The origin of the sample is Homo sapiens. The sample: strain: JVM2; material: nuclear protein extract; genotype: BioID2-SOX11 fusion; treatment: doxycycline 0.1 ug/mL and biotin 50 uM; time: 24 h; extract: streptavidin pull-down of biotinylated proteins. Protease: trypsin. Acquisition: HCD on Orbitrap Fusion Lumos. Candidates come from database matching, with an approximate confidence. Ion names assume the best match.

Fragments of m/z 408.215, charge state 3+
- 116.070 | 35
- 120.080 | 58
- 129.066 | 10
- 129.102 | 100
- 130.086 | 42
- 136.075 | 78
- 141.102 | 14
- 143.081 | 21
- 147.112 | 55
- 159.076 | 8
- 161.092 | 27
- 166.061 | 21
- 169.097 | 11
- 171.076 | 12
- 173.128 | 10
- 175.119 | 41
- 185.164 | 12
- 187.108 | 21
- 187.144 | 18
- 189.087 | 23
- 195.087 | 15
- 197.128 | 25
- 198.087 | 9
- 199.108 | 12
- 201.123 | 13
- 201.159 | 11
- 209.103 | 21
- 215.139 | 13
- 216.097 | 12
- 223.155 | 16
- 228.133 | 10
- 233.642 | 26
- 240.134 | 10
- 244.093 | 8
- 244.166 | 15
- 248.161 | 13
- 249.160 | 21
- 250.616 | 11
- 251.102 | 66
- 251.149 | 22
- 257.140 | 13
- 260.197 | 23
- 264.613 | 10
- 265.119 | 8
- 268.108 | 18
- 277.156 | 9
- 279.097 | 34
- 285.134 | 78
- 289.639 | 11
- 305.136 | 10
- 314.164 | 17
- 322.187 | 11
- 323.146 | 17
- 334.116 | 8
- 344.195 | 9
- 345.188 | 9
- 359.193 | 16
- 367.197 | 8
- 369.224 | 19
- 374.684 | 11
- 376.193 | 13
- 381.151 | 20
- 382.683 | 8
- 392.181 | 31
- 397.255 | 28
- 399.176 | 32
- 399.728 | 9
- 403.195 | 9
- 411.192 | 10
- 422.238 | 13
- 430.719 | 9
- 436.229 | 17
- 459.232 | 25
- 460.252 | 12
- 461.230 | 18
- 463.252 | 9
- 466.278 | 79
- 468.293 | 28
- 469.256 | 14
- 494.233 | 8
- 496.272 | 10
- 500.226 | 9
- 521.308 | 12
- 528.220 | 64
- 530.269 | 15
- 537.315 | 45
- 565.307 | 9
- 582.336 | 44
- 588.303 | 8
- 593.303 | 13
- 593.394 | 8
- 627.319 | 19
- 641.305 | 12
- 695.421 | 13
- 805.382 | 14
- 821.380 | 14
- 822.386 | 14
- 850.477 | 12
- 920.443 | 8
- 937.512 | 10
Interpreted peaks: imm F (120.080); y1-H2O (129.102); y1-NH3 (130.086); y1 (147.112); a2 (257.140); y2 (260.197); b4++ (264.613); b2 (285.134); int AHI (322.187); int NAH (323.146); y9+++ (359.193); int HNE (381.151); y3 (397.255); b3 (399.176); int LNAH (436.229); y4 (468.293); int HNEL (494.233); a4 (500.226); b4 (528.220); y5-NH3 (565.307); y5 (582.336); b5 (641.305); y6 (695.421)
Proposed peptide: FHNELNAHIK (confident, 99%)
Backbone bonds with an ion: 9 of 9 | Protein: Nucleoprotein TPR (TPR, P12270) | Taxon: Homo sapiens | Measured neutral mass: 1221.623 Da | Order taken from the database: none